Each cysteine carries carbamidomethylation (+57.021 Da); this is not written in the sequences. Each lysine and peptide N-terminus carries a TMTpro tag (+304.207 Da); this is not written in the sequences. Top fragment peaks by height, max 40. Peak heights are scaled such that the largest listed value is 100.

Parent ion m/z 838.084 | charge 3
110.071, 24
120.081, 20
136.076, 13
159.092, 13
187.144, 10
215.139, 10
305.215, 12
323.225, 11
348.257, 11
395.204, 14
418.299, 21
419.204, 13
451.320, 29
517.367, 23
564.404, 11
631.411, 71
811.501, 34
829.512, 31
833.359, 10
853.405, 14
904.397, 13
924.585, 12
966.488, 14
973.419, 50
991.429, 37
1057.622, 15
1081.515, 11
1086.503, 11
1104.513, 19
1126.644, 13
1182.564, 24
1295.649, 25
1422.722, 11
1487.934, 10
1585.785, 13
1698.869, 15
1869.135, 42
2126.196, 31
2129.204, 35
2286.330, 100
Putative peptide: GGSDN[-17.0265]DASLIITDLTLEDYGR 65%
Fragment annotation: 973.419 b8-H2O, 991.429 b8, 1295.649 y11, 1182.564 y10, 1104.513 b9, 853.405 y7, 395.204 y3, 966.488 y8, 904.397 b7, 136.076 imm(Y), 305.215 whole tag, 1081.515 y9, 1086.503 b9-H2O, 833.359 b6

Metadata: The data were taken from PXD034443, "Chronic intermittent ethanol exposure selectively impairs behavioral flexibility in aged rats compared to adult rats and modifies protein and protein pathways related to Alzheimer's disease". The sample was prepared from Rattus norvegicus. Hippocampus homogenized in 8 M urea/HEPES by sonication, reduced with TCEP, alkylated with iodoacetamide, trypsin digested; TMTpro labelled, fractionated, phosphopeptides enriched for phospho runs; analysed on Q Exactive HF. Sample conditions: material: hippocampus; time: aged (70 weeks old at start); tmt mix: ethanol gavage and water gavage rats; fraction: 14. Digest: trypsin. Note that the instrument was Q Exactive HF.